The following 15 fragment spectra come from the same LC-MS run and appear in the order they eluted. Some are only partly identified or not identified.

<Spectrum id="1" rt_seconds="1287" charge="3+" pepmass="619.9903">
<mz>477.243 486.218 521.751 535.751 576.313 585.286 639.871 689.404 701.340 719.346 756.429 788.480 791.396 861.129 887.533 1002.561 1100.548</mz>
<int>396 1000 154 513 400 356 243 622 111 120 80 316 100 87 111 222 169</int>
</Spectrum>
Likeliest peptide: MDK[Carbamidomethyl]STVHDVVLVGGSTR (confidence 15%); [Carbamidomethyl]-MDKSTVHDVVLVGGSTR (confidence 15%)
Fragment matches (first sequence): 486.218 (b8^2), 535.751 (b9^2), 576.313 (y6), 477.243 (y5), 585.286 (b10^2), 1002.561 (y10), 719.346 (b6), 887.533 (y9)

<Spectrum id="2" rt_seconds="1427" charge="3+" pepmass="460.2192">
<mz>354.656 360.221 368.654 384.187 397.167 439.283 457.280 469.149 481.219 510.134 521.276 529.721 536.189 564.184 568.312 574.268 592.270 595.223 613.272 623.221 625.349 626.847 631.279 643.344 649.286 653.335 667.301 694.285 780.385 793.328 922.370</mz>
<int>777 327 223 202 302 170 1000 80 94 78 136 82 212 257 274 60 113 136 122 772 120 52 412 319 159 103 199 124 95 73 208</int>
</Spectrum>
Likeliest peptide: not identified

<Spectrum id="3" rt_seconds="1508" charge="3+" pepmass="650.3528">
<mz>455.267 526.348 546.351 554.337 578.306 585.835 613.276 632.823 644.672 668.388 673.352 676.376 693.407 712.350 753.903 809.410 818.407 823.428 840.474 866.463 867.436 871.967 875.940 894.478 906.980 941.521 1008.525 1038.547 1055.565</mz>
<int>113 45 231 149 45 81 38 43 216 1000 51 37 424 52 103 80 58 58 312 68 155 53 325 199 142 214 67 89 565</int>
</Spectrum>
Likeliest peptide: RQAVVNPENTFFSVK[Carbamidomethyl]R (confidence 35%)
Fragment matches: 668.388 (b6), 1055.565 (y8), 693.407 (y5), 840.474 (y6), 644.672 (p-NH3^3), 941.521 (y7), 894.478 (b8), 554.337 (b5), 455.267 (b4), 1038.547 (y8-NH3), 1008.525 (b9), 526.348 (a5), 632.823 (y10-NH3^2), 676.376 (y5-NH3)

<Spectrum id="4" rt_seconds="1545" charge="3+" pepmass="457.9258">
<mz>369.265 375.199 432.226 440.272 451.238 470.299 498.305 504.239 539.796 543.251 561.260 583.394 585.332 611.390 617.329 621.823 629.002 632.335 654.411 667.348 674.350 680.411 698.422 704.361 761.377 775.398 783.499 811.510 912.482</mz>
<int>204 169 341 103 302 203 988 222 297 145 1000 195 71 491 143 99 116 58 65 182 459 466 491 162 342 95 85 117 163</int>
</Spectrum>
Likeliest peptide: RVLELSLE[Carbamidomethyl]EAR (confidence 50%); RVLELSLEE[Carbamidomethyl]AR (confidence 25%)
Fragment matches (first sequence): 561.260 (y4), 498.305 (b4), 611.390 (b5), 698.422 (b6), 680.411 (b6-H2O), 674.350 (y5), 761.377 (y6), 369.265 (b3), 583.394 (a5), 375.199 (y3), 543.251 (y4-H2O), 811.510 (b7)

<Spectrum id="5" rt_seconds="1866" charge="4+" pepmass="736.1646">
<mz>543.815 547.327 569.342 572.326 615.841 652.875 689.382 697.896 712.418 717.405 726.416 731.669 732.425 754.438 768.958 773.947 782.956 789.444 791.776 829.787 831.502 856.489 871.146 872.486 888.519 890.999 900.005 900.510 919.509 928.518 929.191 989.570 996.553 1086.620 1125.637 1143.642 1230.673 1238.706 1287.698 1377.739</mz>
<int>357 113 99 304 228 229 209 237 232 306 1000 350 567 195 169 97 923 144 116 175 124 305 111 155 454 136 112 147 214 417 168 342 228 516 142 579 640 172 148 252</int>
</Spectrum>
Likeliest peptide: [Carbamidomethyl]-VGLKNPNRPIASFIFSGPTGVGKSELAK (confidence 55%); VGLK[Carbamidomethyl]NPNRPIASFIFSGPTGVGKSELAK (confidence 20%)
Fragment matches (first sequence): 726.416 (b13^2), 782.956 (b14^2), 1230.673 (y13), 1143.642 (y12), 732.425 (y7), 1086.620 (y11), 888.519 (y9), 928.518 (b17^2), 543.815 (y11^2), 731.669 (p-H2O^4), 989.570 (y10), 717.405 (b13-H2O^2), 856.489 (b15^2), 572.326 (y12^2), 1377.739 (y14), 652.875 (b12^2), 615.841 (y13^2), 919.509 (b8-NH3), 689.382 (y14^2), 829.787 (y24^3), 929.191 (y27^3), 872.486 (y25^3), 900.510 (b16^2 M+1), 1125.637 (y12-H2O), 890.999 (b16-H2O^2), 831.502 (y8), 791.776 (y23^3), 900.005 (b16^2), 871.146 (b25^3), 569.342 (b5), 773.947 (b14-H2O^2)

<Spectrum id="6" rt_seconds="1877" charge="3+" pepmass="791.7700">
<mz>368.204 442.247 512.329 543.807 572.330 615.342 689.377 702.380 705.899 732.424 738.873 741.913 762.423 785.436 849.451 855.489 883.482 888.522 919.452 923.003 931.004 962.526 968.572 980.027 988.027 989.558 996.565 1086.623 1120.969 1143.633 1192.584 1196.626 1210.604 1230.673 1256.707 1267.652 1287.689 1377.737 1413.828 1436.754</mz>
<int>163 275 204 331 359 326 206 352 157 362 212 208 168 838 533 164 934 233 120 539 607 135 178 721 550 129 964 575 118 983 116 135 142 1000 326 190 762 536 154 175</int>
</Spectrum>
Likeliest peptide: PNRPIASFIFSGPTGVGKSELAK (confidence 90%)
Mods: none | Order not shown by the fragments: P1-R3, P4-F8, G15-V16, G17-K23
Fragment matches: 1230.673 (b11), 1143.633 (b10), 996.565 (b9), 883.482 (b8), 1287.689 (b12), 1086.623 (y11), 1377.737 (y14), 732.424 (y7), 572.330 (b10^2), 543.807 (y11^2), 442.247 (b8^2), 888.522 (y9), 689.377 (y14^2), 968.572 (a9), 855.489 (a8), 368.204 (b3), 989.558 (y10)

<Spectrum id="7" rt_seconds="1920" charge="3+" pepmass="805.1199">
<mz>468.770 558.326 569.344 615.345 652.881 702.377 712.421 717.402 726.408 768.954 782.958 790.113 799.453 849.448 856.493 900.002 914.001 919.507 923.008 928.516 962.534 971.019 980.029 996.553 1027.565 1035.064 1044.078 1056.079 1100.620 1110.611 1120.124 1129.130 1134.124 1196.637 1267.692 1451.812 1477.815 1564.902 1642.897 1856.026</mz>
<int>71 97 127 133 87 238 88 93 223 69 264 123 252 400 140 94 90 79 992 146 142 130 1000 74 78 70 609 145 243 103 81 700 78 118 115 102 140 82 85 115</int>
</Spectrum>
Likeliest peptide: [Carbamidomethyl]-VGLKNPNRPIASFIFSGPTGVGK (confidence 80%)
Fragment matches: 980.029 (y19^2), 923.008 (y18^2), 1129.130 (y22^2), 1044.078 (y20^2), 849.448 (y9), 782.958 (b14^2), 1100.620 (y21^2), 702.377 (y8), 726.408 (b13^2), 928.516 (b17^2), 1056.079 (b20^2), 962.534 (y10), 856.493 (b15^2), 1477.815 (y15), 615.345 (y7), 971.019 (y19-H2O^2), 569.344 (b5), 1196.637 (y12), 1856.026 (b17), 1451.812 (b13), 558.326 (y6), 900.002 (b16^2), 717.402 (b13-H2O^2), 914.001 (y18-H2O^2), 652.881 (b12^2), 1564.902 (b14), 1120.124 (y22-H2O^2), 919.507 (b8-NH3), 1027.565 (b19^2), 1134.124 (b22^2), 468.770 (b8^2), 1035.064 (y20-H2O^2)

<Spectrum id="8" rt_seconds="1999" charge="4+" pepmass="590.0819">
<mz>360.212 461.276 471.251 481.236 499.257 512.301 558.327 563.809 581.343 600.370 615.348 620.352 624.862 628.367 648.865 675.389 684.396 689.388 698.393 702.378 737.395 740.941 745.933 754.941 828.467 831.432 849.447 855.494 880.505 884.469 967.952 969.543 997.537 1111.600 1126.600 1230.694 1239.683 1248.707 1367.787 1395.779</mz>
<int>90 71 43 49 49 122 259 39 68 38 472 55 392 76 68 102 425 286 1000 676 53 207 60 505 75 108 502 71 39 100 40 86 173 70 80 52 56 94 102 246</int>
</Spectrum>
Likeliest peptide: VGLKNPN[Deamidated]RPIASFIFSGPTGVGK (confidence 45%); VGLKN[Deamidated]PNRPIASFIFSGPTGVGK (confidence 40%)
Fragment matches (first sequence): 698.393 (b13^2), 702.378 (y8), 754.941 (b14^2), 849.447 (y9), 615.348 (y7), 624.862 (b12^2), 689.388 (b13-H2O^2), 558.327 (y6), 1395.779 (b13), 831.432 (y9-H2O), 1367.787 (a13), 1248.707 (b12), 828.467 (b15^2), 461.276 (y5), 581.343 (b11^2), 745.933 (b14-H2O^2), 1230.694 (b12-H2O), 880.505 (b8)

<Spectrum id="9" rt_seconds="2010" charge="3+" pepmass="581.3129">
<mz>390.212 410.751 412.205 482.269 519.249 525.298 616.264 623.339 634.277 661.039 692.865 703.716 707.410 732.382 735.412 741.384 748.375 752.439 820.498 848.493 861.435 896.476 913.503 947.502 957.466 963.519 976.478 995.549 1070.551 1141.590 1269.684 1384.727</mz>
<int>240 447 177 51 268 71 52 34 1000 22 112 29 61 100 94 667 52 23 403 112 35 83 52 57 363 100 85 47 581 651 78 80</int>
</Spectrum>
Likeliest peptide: FLPDKAID[Dehydrated]LIDEAGSR (confidence 85%)
Mods: dehydration on D8 | Order not shown by the fragments: F1-L2, D8-L9, A13-R16
Fragment matches: 634.277 (y6), 741.384 (y14^2), 1141.590 (y11), 1070.551 (y10), 957.466 (y9), 519.249 (y5), 390.212 (y4), 692.865 (y13^2), 732.382 (b14-NH3^2), 1384.727 (y13), 1269.684 (y12), 616.264 (y6-H2O), 995.549 (b9)

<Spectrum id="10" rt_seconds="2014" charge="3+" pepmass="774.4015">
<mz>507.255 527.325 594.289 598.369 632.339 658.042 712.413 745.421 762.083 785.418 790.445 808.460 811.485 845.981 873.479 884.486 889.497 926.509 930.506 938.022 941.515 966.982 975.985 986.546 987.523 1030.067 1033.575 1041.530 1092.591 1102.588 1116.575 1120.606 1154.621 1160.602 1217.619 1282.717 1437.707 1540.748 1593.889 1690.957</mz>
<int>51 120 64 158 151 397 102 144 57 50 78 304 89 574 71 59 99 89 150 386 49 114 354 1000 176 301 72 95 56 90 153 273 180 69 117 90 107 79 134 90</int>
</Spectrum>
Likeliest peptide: LIGSPPGYVGYTEGGQLTE[Carbamidomethyl]AVR (confidence 70%)
Fragment matches: 975.985 (y18^2), 987.523 (y9), 1116.575 (y10), 632.339 (y5), 930.506 (y8), 745.421 (y6), 1217.619 (y11), 966.982 (y18-H2O^2), 1437.707 (y13), 873.479 (y7), 884.486 (b9), 785.418 (b8), 941.515 (b10)

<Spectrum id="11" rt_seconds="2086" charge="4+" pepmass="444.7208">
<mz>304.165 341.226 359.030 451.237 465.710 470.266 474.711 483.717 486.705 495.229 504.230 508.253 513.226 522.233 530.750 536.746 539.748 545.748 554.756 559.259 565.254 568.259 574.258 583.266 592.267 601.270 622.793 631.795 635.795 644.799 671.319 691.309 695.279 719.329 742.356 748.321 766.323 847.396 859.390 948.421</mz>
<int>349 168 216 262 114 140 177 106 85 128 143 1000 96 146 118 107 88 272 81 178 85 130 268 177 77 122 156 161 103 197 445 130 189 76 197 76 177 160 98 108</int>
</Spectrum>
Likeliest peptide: no confident match

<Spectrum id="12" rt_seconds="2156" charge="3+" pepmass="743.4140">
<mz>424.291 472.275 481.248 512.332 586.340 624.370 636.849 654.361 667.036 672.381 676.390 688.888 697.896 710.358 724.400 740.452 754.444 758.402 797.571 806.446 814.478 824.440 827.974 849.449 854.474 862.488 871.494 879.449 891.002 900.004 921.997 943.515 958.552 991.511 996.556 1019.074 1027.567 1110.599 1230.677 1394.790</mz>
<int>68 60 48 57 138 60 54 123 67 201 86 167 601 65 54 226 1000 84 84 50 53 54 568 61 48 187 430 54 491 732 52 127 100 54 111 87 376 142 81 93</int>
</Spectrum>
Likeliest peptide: VGLKNPNRPIASFIFSGPTGVG (confidence 90%)
Mods: none | Order not shown by the fragments: V1-S12, P18-G20, V21-G22
Fragment matches: 754.444 (b14^2), 900.004 (b17^2), 697.896 (b13^2), 827.974 (b15^2), 891.002 (b17-H2O^2), 871.494 (b16^2), 1027.567 (b20^2), 862.488 (b8-NH3), 688.888 (b13-H2O^2), 958.552 (b9-H2O), 1394.790 (b13), 624.370 (b12^2)

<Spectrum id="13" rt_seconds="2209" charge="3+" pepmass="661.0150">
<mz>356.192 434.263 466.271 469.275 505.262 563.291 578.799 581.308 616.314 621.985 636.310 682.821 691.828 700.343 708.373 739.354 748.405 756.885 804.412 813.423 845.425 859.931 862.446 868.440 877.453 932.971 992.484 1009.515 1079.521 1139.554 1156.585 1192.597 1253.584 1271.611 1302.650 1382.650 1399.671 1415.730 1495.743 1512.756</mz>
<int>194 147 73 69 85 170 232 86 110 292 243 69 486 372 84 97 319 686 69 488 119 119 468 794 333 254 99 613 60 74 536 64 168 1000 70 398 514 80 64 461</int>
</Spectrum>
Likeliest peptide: VQQLLQDFFNGKE[Methyl]LC[Carbamidomethyl]K (confidence 75%); VQQLLQDFFNGKELC[Carbamidomethyl]K[Methyl] (confidence 5%); VQQLLQDFFNGK[Methyl]ELC[Carbamidomethyl]K (confidence 5%)
Fragment matches (first sequence): 1271.611 (y10), 868.440 (y14-H2O^2), 756.885 (y12^2), 1009.515 (y8), 1156.585 (y9), 1399.671 (y11), 813.423 (y13^2), 691.828 (y11-NH3^2), 862.446 (y7), 1512.756 (y12), 1382.650 (y11-NH3), 700.343 (y11^2), 877.453 (y14^2), 748.405 (y6), 932.971 (y15-NH3^2), 636.310 (y10^2), 578.799 (y9^2), 356.192 (b3), 563.291 (y4), 845.425 (y7-NH3), 992.484 (y8-NH3), 505.262 (y8^2), 1139.554 (y9-NH3), 469.275 (b4), 804.412 (y13-H2O^2)

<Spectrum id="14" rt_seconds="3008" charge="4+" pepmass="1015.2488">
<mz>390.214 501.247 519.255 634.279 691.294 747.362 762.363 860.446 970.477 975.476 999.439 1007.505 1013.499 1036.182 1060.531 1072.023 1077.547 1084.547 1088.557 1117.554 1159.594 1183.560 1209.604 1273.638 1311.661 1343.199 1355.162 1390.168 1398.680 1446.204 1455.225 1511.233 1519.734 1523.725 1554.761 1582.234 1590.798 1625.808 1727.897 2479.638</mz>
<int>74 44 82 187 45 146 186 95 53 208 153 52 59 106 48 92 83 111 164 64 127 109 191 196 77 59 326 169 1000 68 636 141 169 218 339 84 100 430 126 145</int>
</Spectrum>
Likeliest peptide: YTDESLVAAAQLSYQYISDRFLPDKAIDLIDEAGSR plus an aluminium ion in place of three protons (+23.958 Da), site not determined (confidence 90%)
Fragment matches: 1398.680 (y24^2), 1455.225 (y25^2), 1625.808 (y29^2), 1554.761 (y27^2), 1355.162 (y23^2), 1523.725 (y14), 975.476 (y9), 1273.638 (y22^2), 1209.604 (y21^2), 634.279 (y6), 762.363 (y14^2), 1390.168 (y24-NH3^2), 1088.557 (y10), 747.362 (y7), 1159.594 (y11), 860.446 (y8), 519.255 (y5), 390.214 (y4), 1446.204 (y25-H2O^2), 970.477 (y17^2), 1060.531 (y28^3), 691.294 (b6-H2O), 501.247 (y5-H2O)

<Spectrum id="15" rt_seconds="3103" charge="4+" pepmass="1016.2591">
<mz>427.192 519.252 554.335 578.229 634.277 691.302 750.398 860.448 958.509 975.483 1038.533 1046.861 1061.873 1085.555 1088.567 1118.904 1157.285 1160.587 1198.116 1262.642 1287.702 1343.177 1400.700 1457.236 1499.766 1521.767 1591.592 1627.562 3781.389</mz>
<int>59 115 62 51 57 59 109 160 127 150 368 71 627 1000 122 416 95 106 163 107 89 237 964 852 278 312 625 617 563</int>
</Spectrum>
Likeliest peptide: YTDESLVAAAQLS[Formyl]YQYISDRFLPDKAIDLIDEAGSR (confidence 35%)
Fragment matches: 1085.555 (y29^3), 1400.700 (y24^2), 1457.236 (y25^2), 1061.873 (y28^3), 1499.766 (y14), 1343.177 (y23^2), 860.448 (y8), 975.483 (y9), 958.509 (y17^2), 1088.567 (y10), 519.252 (y5), 750.398 (y14^2), 1262.642 (b12), 1287.702 (y12), 691.302 (b6-H2O), 634.277 (y6)

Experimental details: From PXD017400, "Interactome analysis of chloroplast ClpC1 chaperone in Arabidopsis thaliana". Sample species: Arabidopsis thaliana. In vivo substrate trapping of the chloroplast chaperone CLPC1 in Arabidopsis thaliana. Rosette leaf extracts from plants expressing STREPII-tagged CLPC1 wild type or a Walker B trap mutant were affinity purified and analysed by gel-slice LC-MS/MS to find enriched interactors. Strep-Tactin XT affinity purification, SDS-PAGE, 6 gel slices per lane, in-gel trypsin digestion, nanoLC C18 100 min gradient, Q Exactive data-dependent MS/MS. Digestion protease: trypsin. Instrument = Q Exactive.